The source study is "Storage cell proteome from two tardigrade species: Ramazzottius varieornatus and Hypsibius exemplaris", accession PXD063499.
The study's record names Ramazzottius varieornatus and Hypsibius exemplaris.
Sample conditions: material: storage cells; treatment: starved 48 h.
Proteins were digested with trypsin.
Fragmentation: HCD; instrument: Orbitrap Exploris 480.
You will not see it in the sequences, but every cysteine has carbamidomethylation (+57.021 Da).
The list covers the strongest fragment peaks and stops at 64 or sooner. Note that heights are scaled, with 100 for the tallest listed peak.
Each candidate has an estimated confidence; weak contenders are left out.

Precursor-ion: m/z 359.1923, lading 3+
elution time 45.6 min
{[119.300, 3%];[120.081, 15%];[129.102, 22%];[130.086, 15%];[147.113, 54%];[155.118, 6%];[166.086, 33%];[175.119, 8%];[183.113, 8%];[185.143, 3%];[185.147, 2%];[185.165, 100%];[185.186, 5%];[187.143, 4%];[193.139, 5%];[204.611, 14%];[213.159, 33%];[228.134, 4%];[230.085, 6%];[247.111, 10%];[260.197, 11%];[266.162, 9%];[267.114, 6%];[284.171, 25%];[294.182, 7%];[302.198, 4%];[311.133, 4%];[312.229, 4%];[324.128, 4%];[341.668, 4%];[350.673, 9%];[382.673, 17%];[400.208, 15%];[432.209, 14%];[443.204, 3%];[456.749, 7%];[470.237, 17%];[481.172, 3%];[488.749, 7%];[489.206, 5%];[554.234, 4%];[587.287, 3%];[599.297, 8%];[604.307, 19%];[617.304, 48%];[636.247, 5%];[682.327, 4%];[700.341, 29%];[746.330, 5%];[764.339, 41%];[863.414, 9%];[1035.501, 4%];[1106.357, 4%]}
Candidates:
#1 VLVM[Oxidation]FGEHK (confidence 99%)
PTMs: oxidation on M4 | Calculated mass: 1074.5532 Da | Protein: Vitellogenin (RvY_01073-1, A0A1D1UL42) | Location: 1615-1623 | Observed mass: 1074.555 Da
Peak identities: [(120.081, "Imm-F"), (129.102, "y1-H2O"), (130.086, "y1-NH3"), (147.113, "y1"), (185.165, "a2"), (213.159, "b2"), (247.111, "int. VM[Oxidation]"), (266.162, "y2-H2O"), (284.171, "y2"), (312.229, "b3"), (324.128, "int. GEH"), (350.673, "y6-CH4SO^2"), (382.673, "y6^2"), (400.208, "y7-CH4SO^2"), (432.209, "y7^2"), (456.749, "y8-CH4SO^2"), (470.237, "y4"), (481.172, "int. M[Oxidation]FGE"), (488.749, "y8^2"), (599.297, "y5-H2O"), (617.304, "y5"), (700.341, "y6-CH4SO"), (746.330, "y6-H2O"), (764.339, "y6"), (863.414, "y7")]